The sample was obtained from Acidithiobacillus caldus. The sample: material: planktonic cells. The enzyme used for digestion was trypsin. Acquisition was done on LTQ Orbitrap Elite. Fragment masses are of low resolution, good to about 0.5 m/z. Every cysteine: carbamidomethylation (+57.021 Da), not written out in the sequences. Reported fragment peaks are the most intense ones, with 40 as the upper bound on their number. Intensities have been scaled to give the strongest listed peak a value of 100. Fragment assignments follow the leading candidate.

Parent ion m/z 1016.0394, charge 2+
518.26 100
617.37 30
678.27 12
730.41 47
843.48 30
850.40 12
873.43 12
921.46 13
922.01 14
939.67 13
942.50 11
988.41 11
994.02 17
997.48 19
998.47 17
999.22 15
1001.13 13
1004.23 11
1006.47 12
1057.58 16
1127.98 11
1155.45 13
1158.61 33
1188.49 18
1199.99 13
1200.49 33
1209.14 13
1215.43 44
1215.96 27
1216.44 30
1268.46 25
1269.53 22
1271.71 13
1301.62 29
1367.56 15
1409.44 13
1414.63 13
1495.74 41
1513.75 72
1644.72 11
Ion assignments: y5 = 518.26; y6 = 617.37; y7 = 730.41; y8 = 843.48; b9 = 873.43; y9 = 942.50; y10 = 1057.58; y11 = 1158.61; b12 = 1188.49; y12 = 1271.71; b13 = 1301.62; b14 = 1414.63; b15-H2O = 1495.74; b15 = 1513.75; y16 = 1644.72
Interpretation: DASLSTGQITDVILVGGQTR
Chance of being right: 90%
Not ruled out: none
Monoisotopic mass: 2030.0644 Da | Error: -0.1 ppm | Share of listed intensity explained: 52% | Bonds covered: 9 of 19 | Species: Acidithiobacillus caldus | Neutral mass: 2030.064 Da | Residues whose order the peaks leave open: D1-L4, S5-Q8, G16-R20